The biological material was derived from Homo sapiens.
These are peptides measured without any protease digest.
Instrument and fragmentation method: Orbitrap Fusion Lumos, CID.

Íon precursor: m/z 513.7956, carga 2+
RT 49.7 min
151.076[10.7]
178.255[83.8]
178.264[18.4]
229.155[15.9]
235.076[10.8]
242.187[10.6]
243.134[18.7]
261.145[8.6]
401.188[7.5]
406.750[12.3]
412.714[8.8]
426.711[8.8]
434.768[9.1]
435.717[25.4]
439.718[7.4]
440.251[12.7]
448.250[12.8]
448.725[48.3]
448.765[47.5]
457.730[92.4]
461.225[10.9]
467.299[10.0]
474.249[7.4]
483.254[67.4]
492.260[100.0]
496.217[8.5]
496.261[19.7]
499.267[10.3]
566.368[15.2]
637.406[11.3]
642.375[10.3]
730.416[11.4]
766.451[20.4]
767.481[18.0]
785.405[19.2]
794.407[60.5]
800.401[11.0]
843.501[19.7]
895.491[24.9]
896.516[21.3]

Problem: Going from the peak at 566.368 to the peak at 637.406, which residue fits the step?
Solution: For a gap of 71.038, the match is alanine (A), with residue mass 71.037.

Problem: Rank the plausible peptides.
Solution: KLPQVAEEI, very high

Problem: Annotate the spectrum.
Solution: b(8) = 895.49, b(7) = 766.45, y(7) = 785.41, y(2)-H2O = 243.13, b(5) = 566.37, b(8)^2 = 448.25, b(6) = 637.41, y(4) = 461.23, b(2) = 242.19, b(4) = 467.30, y(2) = 261.15
Looks chimeric with: ALLKVNQEL (2+, m/z 514.31): y(6) = 730.42, b(7) = 767.48, y(7) = 843.50, b(8) = 896.52